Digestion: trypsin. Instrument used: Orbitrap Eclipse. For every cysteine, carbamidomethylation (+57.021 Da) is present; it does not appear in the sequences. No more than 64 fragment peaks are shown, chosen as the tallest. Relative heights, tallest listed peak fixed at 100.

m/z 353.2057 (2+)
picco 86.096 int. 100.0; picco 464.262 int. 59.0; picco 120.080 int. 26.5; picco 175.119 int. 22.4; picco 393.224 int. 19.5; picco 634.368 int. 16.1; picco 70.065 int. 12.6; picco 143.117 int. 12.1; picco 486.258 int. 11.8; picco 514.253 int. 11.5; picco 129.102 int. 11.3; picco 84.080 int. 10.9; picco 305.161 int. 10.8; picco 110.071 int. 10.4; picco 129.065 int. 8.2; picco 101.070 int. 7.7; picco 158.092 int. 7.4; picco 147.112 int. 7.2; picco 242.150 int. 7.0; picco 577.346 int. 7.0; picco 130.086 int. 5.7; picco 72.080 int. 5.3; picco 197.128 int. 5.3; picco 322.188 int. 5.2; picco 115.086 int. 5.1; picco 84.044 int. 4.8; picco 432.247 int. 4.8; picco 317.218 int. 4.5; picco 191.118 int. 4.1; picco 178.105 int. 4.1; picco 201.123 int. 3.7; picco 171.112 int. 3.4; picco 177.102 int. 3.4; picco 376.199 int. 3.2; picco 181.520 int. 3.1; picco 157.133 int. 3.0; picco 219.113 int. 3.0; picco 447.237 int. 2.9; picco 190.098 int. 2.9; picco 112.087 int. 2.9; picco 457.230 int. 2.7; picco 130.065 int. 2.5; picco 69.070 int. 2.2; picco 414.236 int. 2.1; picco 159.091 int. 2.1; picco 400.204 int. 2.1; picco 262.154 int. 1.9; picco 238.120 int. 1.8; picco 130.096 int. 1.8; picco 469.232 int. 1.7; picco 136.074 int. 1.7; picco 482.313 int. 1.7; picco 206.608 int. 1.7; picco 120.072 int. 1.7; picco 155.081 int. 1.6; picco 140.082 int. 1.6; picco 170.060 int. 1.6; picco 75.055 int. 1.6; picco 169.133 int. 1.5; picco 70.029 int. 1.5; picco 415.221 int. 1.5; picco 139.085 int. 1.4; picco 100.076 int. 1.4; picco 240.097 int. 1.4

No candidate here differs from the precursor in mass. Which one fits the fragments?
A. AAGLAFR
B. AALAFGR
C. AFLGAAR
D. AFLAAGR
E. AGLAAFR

Candidate E.

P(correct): 0.99
Peak identities: 175.119: y(1) | 322.188: y(2) | 393.224: y(3) | 464.262: y(4) | 577.346: y(5) | 634.368: y(6) | 129.065: b(2) | 242.150: b(3) | 158.092: y(1)-NH3 | 305.161: y(2)-NH3 | 376.199: y(3)-NH3 | 447.237: y(4)-NH3 | 101.070: a(2) | 143.117: internal-GL-CO | 171.112: internal-GL | 191.118: internal-AF-CO | 219.113: internal-AF | 86.096: L/I immonium | 112.087: R-NH3 immonium | 120.080: F immonium